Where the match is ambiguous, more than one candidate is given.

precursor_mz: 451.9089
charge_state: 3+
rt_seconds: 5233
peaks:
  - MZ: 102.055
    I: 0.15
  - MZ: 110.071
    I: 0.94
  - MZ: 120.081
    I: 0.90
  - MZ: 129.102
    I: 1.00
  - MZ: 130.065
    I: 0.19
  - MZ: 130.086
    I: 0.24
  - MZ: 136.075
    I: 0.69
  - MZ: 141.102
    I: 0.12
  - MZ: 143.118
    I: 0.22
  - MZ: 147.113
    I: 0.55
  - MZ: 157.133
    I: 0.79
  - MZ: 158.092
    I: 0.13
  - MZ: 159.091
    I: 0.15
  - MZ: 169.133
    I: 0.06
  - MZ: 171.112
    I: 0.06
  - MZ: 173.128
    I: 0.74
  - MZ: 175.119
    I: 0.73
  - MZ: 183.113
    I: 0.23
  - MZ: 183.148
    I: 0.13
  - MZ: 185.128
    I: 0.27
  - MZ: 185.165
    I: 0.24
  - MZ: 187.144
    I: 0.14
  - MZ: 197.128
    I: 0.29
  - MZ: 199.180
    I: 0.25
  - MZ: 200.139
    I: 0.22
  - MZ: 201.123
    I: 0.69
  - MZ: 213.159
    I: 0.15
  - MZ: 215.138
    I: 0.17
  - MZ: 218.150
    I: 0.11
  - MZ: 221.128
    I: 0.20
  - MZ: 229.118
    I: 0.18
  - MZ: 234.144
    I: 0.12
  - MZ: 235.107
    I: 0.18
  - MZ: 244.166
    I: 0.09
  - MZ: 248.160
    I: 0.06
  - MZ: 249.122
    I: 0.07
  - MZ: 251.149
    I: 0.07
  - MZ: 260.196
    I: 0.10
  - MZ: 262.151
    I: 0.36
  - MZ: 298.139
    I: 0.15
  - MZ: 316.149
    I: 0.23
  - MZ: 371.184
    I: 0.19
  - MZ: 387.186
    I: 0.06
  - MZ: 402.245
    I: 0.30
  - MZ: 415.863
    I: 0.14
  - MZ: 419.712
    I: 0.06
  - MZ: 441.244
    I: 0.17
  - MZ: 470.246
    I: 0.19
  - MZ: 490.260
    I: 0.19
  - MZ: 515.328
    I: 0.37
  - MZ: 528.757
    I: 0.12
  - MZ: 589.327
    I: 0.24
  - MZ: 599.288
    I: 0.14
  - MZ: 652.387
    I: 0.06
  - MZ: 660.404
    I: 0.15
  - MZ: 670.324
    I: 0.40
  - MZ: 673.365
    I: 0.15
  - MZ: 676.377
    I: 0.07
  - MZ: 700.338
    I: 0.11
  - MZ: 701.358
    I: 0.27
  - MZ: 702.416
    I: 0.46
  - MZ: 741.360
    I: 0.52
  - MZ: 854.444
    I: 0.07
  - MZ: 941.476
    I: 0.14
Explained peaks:
- 175.12: y1 +R
- 470.25: y4 +HSA
- 599.29: y5 +E
- 670.32: y6 +A
- 741.36: y7 +A
- 371.18: y7++
- 854.44: y8 +L
- 941.48: y9 +S
- 528.76: y10++ +D
- 185.13: b2 +AL
- 158.09: y1-NH3
- 157.13: a2
- 298.14: int. LDS-H2O
- 316.15: int. LDS
- 387.19: int. DSLA
- 102.06: immonium E
- 110.07: immonium H
Possible peptides:
#1 ALLDSLAAEHSAR (fairly high)
#2 ALIDSLAAEHSAR (very low)
Leucine and isoleucine cannot be told apart here.
Modified residues: none; Molecular formula: C57H96N18O20; Theoretical neutral mass: 1352.7048 Da; Matched intensity: 31%; Cleavages seen: 9 of 12; Precursor neutral mass: 1352.705 Da

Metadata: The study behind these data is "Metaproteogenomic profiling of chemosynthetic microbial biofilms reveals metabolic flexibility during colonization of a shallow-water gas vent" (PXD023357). The digestion used trypsin.